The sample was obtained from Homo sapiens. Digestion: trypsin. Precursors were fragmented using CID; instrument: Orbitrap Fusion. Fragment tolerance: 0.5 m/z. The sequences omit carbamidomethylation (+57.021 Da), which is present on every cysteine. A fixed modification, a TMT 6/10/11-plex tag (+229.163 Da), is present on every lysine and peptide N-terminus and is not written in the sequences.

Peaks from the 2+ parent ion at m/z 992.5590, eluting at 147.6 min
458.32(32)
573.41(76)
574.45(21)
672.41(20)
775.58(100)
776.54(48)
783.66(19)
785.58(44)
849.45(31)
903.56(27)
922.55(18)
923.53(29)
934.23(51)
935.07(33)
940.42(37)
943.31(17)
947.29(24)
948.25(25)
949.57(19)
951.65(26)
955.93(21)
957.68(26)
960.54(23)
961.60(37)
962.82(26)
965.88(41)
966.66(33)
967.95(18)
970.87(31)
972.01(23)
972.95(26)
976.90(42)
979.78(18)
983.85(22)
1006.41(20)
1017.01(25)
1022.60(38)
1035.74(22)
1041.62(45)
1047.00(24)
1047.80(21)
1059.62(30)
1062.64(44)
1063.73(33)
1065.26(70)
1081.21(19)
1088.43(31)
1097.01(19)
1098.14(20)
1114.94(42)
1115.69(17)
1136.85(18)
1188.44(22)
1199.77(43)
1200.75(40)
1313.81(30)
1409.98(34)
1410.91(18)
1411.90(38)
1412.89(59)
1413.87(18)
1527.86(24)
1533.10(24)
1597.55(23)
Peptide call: IDDVLHTLTGAMSLLR (confidence 99%)
Modified residues: only the fixed ones; Chemical formula: C84[13C]4H151N22[15N]O26S; Monoisotopic mass: 1983.1026 Da; Error: +0.4 ppm; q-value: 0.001; Protein's organism: Homo sapiens; Neutral mass: 1983.103 Da; Stretches of unproven order: I1-D2, T9-R16
What each peak is: 573.41 (b3), 1062.64 (y10), 785.58 (b5), 1199.77 (y11), 1200.75 (y11+i), 1411.90 (y13), 961.60 (y9), 1063.73 (y10+i), 458.32 (b2), 983.85 (p-H2O^2), 574.45 (b3+i), 672.41 (b4), 1136.85 (b8), 922.55 (b6)